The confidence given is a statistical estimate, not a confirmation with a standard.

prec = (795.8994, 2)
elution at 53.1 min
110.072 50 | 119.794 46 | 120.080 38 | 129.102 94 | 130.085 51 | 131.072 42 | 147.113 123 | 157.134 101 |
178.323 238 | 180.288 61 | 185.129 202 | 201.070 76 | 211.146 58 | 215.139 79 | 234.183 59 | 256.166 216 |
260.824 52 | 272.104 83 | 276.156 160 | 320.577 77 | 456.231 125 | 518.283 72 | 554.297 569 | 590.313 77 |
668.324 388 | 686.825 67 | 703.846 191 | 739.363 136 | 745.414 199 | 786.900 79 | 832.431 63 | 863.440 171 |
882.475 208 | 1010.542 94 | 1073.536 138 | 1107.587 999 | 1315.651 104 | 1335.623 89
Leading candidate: LAAC[Nethylmaleimide]PGAHGAVLEEK
Conf.: 0.99
Alternatives: none
Theoretical neutral mass: 1589.7872 Da
Intensity explained: 75%
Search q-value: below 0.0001
Ions assigned:
110.072	immonium H
129.102	y1-H2O
130.085	y1-NH3
147.113	y1
157.134	a2
185.129	b2
256.166	b3
276.156	y2
518.283	y4
554.297	y11^2
668.324	y12^2
703.846	y13^2
739.363	y14^2
745.414	y7
786.900	precursor-H2O^2
882.475	y8
1010.542	y10
1073.536	b11
1107.587	y11
1315.651	b13
1335.623	y12

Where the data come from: The study's record names Yarrowia lipolytica and Rhodotorula toruloides. Experimental condition: strain: IFO0880; material: cells; method: label-free data-dependent acquisition, Orbitrap Fusion Lumos. Digestion: trypsin. Precursors were fragmented using HCD.